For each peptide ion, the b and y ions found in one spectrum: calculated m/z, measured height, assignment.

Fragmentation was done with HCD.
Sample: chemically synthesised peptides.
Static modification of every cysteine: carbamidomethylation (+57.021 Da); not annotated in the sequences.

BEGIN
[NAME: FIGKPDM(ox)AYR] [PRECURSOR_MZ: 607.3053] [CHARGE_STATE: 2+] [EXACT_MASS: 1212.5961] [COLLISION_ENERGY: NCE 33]
m/e	Height	annotation
175.119	12	y1+
261.160	14	b2+
318.181	4	b3+
338.182	2	y2+
384.671	16	y6++
409.219	2	y3+
438.718	2	b8++
446.276	2	b4+
448.718	6	y7++
477.229	21	y8++
533.771	10	y9++
556.255	10	y4+
658.356	2	b6+
671.282	4	y5+
768.334	100	y6+
896.429	3	y7+
953.451	45	y8+
1066.535	2	y9+
END

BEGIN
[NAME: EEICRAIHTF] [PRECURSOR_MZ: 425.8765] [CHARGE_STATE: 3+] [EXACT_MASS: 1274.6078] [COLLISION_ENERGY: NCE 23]
m/e	Height	annotation
166.086	100	y1+
267.134	9	y2+
372.711	14	y6++
452.727	55	y7++
509.269	29	y8++
517.277	2	y4+
573.790	4	y9++
588.314	3	y5+
END

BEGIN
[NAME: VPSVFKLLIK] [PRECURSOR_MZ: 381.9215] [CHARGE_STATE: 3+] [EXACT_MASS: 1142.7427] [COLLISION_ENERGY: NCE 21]
m/e	Height	annotation
147.113	3	y1+
197.128	1	b2+
243.686	1	y4++
260.197	1	y2+
284.160	1	b3+
307.734	1	y5++
373.281	1	y3+
381.268	1	y6++
383.229	1	b4+
386.242	1	b7++
430.802	1	y7++
442.784	1	b8++
474.318	13	y8++
486.365	2	y4+
499.326	1	b9++
522.844	100	y9++
530.297	1	b5+
614.460	1	y5+
658.392	1	b6+
761.528	4	y6+
771.476	1	b7+
860.597	2	y7+
884.560	1	b8+
947.629	2	y8+
END

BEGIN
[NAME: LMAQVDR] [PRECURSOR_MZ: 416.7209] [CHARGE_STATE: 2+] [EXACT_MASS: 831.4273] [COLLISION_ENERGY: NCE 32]
m/e	Height	annotation
175.119	23	y1+
245.132	11	b2+
259.140	1	y4++
290.146	2	y2+
316.169	1	b3+
360.179	1	y6++
389.214	7	y3+
517.273	14	y4+
588.310	100	y5+
719.350	31	y6+
END

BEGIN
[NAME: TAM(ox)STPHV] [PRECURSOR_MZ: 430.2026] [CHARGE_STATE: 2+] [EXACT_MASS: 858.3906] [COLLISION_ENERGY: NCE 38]
m/e	Height	annotation
118.086	3	y1+
173.092	32	b2+
255.145	53	y2+
320.127	2	b3+
344.160	2	y6++
352.198	100	y3+
453.246	5	y4+
540.278	16	y5+
687.313	8	y6+
758.350	2	y7+
END

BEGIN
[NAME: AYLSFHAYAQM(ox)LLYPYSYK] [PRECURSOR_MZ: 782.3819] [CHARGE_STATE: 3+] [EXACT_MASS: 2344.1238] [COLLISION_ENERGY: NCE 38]
m/e	Height	annotation
147.113	21	y1+
235.108	41	b2+
310.176	18	y2+
329.166	3	y5++
348.192	4	b3+
397.208	45	y3+
435.224	1	b4+
467.239	1	y7++
512.748	1	b9++
560.271	14	y4+
576.777	3	b10++
650.295	6	b11++
657.324	100	y5+
719.351	23	b6+
790.388	27	b7+
820.388	40	y6+
882.427	3	y14++
933.472	13	y7+
953.452	20	b8+
1024.489	19	b9+
1046.556	8	y8+
1152.547	16	b10+
1299.583	4	b11+
END

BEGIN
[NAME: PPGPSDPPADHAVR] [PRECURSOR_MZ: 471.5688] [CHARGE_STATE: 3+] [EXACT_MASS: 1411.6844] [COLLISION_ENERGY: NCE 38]
m/e	Height	annotation
175.119	26	y1+
195.113	6	b2+
241.645	18	y4++
252.134	7	b3+
274.187	10	y2+
299.159	3	y5++
334.677	2	y6++
345.224	29	y3+
383.204	56	y7++
431.730	76	y8++
482.283	76	y4+
551.246	100	b6+
597.310	27	y5+
668.347	34	y6+
765.400	68	y7+
862.453	56	y8+
931.416	2	b10+
1064.512	2	y10+
END

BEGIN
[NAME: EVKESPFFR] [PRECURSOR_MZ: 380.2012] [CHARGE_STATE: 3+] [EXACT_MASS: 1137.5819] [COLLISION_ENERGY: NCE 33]
m/e	Height	annotation
175.119	58	y1+
283.658	10	y4++
287.148	4	b5++
322.187	87	y2+
469.256	100	y3+
486.256	2	b4+
566.309	31	y4+
573.288	5	b5+
653.341	6	y5+
782.383	5	y6+
END

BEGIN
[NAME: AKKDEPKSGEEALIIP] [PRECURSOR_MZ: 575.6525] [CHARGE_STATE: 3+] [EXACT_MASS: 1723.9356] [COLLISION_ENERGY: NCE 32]
m/e	Height	annotation
116.071	70	y1+
200.139	4	b2+
229.155	10	y2+
328.234	1	b3+
443.261	3	b4+
535.777	1	b10++
572.304	9	b5+
600.299	6	b11++
635.817	37	b12++
669.357	2	b6+
692.359	100	b13++
748.901	53	b14++
797.452	2	b7+
805.443	8	b15++
884.484	1	b8+
941.505	1	b9+
1070.548	1	b10+
1199.590	1	b11+
1270.627	2	b12+
1383.711	5	b13+
1496.796	2	b14+
END

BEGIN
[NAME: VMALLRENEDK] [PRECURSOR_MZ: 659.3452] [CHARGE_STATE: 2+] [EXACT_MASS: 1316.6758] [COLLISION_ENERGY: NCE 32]
m/e	Height	annotation
147.113	35	y1+
231.116	45	b2+
262.140	41	y2+
302.153	30	b3+
391.182	4	y3+
415.237	5	b4+
505.225	6	y4+
508.772	10	y8++
544.291	37	y9++
609.811	55	y10++
634.268	5	y5+
684.423	4	b6+
790.369	14	y6+
813.465	6	b7+
903.453	28	y7+
927.508	9	b8+
1016.537	21	y8+
1056.551	31	b9+
1087.574	100	y9+
1171.578	45	b10+
1218.615	22	y10+
END

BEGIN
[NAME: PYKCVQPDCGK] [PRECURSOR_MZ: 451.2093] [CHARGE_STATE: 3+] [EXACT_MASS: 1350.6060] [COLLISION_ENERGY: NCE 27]
m/e	Height	annotation
147.113	2	y1+
195.113	1	b3++
204.134	2	y2+
261.123	4	b2+
275.128	1	b4++
288.626	13	y5++
324.662	4	b5++
364.165	19	y3+
388.692	8	b6++
479.192	7	y4+
482.205	1	y8++
494.731	2	b8++
546.252	15	y9++
549.249	3	b4+
574.747	1	b9++
576.245	100	y5+
603.258	1	b10++
627.784	25	y10++
648.317	3	b5+
704.303	3	y6+
776.376	3	b6+
803.372	3	y7+
963.402	6	y8+
END

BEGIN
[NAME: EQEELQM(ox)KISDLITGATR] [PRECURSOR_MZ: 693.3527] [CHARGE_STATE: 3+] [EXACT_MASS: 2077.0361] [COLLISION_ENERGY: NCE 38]
m/e	Height	annotation
175.119	24	y1+
258.108	11	b2+
276.167	4	y2+
347.204	6	y3+
387.151	2	b3+
404.225	35	y4+
505.273	100	y5+
516.194	2	b4+
587.843	2	y11++
618.357	44	y6+
629.278	2	b5+
661.361	3	y12++
731.441	35	y7+
757.336	2	b6+
846.453	23	y15++
846.468	23	y8+
933.500	64	y9+
1046.584	26	y10+
1174.679	10	y11+
END

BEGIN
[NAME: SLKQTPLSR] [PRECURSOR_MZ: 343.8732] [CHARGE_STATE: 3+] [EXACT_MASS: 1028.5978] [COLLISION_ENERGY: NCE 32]
m/e	Height	annotation
175.119	61	y1+
201.123	12	b2+
236.648	18	y4++
262.151	76	y2+
329.218	5	b3+
375.235	83	y3+
415.248	2	y7++
457.277	18	b4+
472.288	100	y4+
558.325	12	b5+
573.336	8	y5+
701.394	10	y6+
END